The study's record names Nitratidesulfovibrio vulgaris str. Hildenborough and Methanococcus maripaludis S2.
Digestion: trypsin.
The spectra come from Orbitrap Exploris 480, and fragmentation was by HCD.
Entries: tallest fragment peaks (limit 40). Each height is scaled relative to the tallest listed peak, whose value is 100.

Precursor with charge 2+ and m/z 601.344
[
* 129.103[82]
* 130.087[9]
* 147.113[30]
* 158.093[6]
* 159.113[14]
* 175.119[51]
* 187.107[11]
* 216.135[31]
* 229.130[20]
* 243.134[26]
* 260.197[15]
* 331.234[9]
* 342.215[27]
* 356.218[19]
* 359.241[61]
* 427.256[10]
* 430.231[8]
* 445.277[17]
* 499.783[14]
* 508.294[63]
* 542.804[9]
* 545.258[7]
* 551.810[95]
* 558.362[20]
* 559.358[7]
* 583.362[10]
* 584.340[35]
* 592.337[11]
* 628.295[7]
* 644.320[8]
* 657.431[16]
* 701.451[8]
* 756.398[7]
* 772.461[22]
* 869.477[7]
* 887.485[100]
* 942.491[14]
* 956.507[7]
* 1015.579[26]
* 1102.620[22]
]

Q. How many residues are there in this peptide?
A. The peptide is 11 residues long.

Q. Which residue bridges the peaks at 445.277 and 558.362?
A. The residue mass of leucine or isoleucine (L/I) is 113.084, which matches the gap of 113.085.

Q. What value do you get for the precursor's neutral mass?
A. From (m/z − 1.00728) × 2 we get 1200.673 Da.

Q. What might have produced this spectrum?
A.
- VSKDDVLNALK (confidence 99%)

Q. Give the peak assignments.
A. {"y1-H2O": 129.103, "y1-NH3": 130.087, "y1": 147.113, "a2": 159.113, "b2": 187.107, "int SK": 216.135, "y2": 260.197, "y3": 331.234, "b4": 430.231, "y4": 445.277, "y9-NH3++": 499.783, "y9++": 508.294, "y10-H2O++": 542.804, "b5": 545.258, "y10++": 551.810, "y5": 558.362, "precursor-H2O++": 592.337, "b6": 644.320, "y6": 657.431, "y7": 772.461, "y8-H2O": 869.477, "y8": 887.485, "b9": 942.491, "y9": 1015.579, "y10": 1102.620}

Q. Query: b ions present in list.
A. b2, b4, b5, b6 and b9.